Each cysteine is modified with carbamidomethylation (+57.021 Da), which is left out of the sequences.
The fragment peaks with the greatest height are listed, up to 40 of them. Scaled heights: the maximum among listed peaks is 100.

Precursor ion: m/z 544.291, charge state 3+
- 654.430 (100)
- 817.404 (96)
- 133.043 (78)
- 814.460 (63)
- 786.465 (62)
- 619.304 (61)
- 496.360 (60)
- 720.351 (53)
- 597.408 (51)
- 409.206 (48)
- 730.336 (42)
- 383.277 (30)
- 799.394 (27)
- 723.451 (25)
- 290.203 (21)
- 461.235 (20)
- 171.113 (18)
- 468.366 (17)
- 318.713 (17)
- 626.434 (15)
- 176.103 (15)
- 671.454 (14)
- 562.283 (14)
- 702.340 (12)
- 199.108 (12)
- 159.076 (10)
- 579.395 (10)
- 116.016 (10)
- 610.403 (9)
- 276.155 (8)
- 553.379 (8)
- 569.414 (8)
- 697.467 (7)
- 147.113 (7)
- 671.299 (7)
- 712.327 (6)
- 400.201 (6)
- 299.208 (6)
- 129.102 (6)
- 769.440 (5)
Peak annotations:
* 147.113 = y(1) +K
* 276.155 = y(2) +E
* 461.235 = y(4) +GQ
* 562.283 = y(5) +T
* 619.304 = y(6) +G
* 720.351 = y(7) +T
* 817.404 = y(8) +P
* 409.206 = y(8)^2
* 383.277 = b(3) +RIL
* 496.360 = b(4) +I
* 597.408 = b(5) +T
* 299.208 = b(5)^2
* 654.430 = b(6) +G
* 814.460 = b(7) +C
* 129.102 = y(1)-18
* 702.340 = y(7)-18
* 799.394 = y(8)-18
* 400.201 = y(8)-18^2
* 579.395 = b(5)-18
* 290.203 = b(5)-18^2
* 318.713 = b(6)-18^2
* 468.366 = a(4)
* 569.414 = a(5)
* 626.434 = a(6)
* 786.465 = a(7)
* 159.076 = int TG
* 171.113 = int PT-28
* 199.108 = int PT
* 133.043 = imm. C(cam)
Possible peptides:
* RILITGCPTGTGQEK	99%
Formula: C68H119N21O23S
Calculated mass: 1629.8508 Da
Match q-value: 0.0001
Species: Dehalobacter restrictus

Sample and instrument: The sample was sourced from Dehalobacter restrictus. Cleavage enzyme: trypsin. Fragmentation by HCD; spectra measured on Orbitrap Exploris 480.